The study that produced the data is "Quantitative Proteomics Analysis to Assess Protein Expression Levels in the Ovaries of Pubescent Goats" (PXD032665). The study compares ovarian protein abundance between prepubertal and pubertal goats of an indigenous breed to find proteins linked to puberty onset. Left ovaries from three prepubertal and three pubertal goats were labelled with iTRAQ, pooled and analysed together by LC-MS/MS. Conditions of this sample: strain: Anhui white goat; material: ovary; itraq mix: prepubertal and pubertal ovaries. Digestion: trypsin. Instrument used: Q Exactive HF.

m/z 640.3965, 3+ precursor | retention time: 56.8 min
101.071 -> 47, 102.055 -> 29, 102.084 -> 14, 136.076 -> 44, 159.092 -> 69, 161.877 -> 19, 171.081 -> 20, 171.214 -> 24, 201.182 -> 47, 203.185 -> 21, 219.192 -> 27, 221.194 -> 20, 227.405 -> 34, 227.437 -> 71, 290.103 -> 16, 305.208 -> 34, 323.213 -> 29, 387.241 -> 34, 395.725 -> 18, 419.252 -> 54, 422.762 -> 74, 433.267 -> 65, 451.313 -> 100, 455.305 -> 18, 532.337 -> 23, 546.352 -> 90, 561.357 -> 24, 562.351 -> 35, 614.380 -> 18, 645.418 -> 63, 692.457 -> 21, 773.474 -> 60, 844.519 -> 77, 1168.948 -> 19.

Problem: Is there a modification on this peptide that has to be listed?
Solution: Yes. To be listed: an iTRAQ 8-plex tag on the N-terminus and an iTRAQ 8-plex tag on K12.

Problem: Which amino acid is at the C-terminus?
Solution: The residue is lysine (K).

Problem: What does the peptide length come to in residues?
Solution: 12 amino acid residues.

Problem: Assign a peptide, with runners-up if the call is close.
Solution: [iTRAQ8plex]-QLVQALQAALQK[iTRAQ8plex]
How sure: 0.99
Other contenders: nothing close

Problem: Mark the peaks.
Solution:
imm. Q 101.071
cleaved tag 305.208
b1 433.267
y1 451.313
b2 546.352
y2-H2O 561.357
y2-NH3 562.351
b3 645.418
y3 692.457
b4 773.474
b5 844.519

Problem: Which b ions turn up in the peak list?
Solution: b1, b2, b3, b4 and b5.

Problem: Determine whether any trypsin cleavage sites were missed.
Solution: No missed cleavages.

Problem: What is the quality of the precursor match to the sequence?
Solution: The deviation from the calculated m/z of 640.4014 is -7.7 ppm.

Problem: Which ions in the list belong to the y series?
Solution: y1 and y3.